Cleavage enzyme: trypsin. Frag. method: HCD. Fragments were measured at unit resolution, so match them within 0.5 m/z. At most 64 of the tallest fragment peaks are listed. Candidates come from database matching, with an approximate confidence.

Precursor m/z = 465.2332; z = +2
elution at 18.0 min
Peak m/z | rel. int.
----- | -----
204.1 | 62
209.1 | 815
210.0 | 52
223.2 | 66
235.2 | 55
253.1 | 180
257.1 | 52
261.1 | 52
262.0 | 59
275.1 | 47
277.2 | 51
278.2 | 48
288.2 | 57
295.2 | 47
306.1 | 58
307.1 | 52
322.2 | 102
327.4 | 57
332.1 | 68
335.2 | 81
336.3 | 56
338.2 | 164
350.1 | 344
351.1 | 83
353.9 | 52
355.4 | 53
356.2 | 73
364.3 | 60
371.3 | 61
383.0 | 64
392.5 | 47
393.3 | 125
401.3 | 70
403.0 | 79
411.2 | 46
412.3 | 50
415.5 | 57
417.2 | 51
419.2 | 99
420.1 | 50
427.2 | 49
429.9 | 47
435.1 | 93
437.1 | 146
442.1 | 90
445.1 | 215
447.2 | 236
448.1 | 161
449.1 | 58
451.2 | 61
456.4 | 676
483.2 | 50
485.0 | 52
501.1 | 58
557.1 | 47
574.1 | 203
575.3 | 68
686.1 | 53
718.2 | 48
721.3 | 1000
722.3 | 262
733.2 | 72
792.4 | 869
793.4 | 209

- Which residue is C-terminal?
  Arginine, symbol R.

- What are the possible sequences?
  HAFEGNVR (confidence 95%)

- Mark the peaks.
  b2 = 209.1; y2-NH3 = 257.1; b3-H2O = 338.2; b3 = 356.2; y4 = 445.1; parent-H2O(2+) = 456.4; b4 = 485.0; y5 = 574.1; y5+i = 575.3; y6 = 721.3; y6+i = 722.3; y7 = 792.4; y7+i = 793.4

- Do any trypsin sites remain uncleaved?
  None present.

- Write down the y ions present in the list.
  y4, y5, y6 and y7.